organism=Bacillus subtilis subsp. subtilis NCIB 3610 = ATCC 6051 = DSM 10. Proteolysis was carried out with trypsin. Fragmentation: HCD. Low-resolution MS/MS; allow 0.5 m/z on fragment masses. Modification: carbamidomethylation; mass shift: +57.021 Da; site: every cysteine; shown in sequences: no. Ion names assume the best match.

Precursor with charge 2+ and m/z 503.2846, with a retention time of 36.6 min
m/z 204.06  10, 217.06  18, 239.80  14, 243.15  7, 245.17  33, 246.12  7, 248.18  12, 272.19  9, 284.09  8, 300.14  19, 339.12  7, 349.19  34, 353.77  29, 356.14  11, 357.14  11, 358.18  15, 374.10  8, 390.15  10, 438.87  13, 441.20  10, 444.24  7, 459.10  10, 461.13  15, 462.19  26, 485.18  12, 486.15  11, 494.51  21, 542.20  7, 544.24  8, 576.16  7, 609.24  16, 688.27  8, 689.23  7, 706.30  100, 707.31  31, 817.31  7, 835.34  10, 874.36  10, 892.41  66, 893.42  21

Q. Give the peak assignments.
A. y2 = 248.18 | y3 = 349.19 | y4 = 462.19 | y5 = 609.24 | y6 = 706.30 | y6++ = 353.77 | y7 = 835.34 | y8 = 892.41 | b3 = 300.14 | b5 = 544.24 | y4-H2O = 444.24 | y6-H2O = 688.27 | y7-H2O = 817.31 | y8-H2O = 874.36 | a3 = 272.19 | precursor-H2O++ = 494.51 | y6 isotope = 707.31 | y8 isotope = 893.42

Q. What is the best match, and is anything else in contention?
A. IGEPFLTTK
Est. probability: 99%

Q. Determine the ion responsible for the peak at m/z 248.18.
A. Ion: y2. m/z: 248.18. Corresponds to the last 2 residues (TK), charge 1+.